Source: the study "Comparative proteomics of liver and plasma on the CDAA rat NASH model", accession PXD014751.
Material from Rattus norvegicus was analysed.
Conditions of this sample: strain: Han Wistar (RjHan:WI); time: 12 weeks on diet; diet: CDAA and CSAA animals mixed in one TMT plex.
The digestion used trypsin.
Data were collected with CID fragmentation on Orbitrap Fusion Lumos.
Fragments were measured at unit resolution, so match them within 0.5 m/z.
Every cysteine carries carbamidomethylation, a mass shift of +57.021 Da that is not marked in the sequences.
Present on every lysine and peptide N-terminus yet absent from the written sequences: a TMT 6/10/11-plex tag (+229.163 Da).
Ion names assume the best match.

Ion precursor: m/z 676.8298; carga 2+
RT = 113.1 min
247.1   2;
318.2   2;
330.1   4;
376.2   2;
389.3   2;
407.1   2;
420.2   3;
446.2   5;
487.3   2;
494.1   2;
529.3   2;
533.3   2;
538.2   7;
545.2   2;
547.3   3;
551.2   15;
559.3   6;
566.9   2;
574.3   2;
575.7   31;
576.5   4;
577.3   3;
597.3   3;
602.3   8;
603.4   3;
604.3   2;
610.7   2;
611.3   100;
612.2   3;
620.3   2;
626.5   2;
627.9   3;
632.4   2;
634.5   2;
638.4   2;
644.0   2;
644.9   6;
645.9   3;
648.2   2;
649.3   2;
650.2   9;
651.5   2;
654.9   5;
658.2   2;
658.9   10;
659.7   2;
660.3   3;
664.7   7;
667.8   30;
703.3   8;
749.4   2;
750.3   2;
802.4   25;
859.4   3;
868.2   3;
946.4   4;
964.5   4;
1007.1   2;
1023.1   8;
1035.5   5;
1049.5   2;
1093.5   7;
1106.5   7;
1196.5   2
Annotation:
y4	407.1
y6 +GS	551.2
y7 +V	650.2
b2 +EQ	487.3
b4 +SE	703.3
b5 +V	802.4
b6 +G	859.4
b7 +S	946.4
b8 +M[Oxidation]	1093.5
y7-H2O	632.4
prec-H2O(2+)	667.8
Suggested sequence: EQSEVGSM[Oxidation]GAL
Match probability: 99%
Modified residues: oxidation on M8 | Formula: C52[13C]4H94N13[15N]O22S | Calculated mass: 1351.6492 Da | Mass error: -3.1 ppm | Matched intensity: 27% | Cleavages seen: 6 of 10 | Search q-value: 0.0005 | Neutral mass: 1351.645 Da | Specificity: one end was not made by the enzyme